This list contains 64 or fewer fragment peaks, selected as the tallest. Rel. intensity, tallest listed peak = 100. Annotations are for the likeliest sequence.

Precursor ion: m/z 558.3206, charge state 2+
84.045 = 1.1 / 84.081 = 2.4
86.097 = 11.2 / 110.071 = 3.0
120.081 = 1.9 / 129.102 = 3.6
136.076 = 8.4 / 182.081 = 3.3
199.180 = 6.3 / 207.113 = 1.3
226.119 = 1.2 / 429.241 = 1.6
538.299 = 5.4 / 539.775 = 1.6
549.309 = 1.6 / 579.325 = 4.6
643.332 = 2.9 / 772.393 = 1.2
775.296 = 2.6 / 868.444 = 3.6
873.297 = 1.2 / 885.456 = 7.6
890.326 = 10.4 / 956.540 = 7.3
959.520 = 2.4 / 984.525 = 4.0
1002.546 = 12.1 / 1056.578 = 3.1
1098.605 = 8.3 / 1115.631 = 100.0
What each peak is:
1002.546,y9
643.332,b6
772.393,b7
885.456,b8
984.525,y9-H2O
868.444,b8-NH3
549.309,precursor-H2O²⁺
1115.631,precursor
84.045,imm(E-H2O)
84.081,imm(K-NH3)
86.097,imm(L/I)
Top hit: LGTENKELLV
Probability correct: 85%
Alternatives: other, 15%
Chemical formula: C49H86N12O17 | Theoretical neutral mass: 1114.6234 Da | Matched intensity: 66% | Bond coverage: 4 of 9 | Measured neutral mass: 1114.627 Da | Residues whose order the peaks leave open: G2-K6, L9-V10

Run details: The sample under study is from Homo sapiens. The peptides were analyzed without enzymatic digestion. Measurements were performed with orbitrap as the instrument.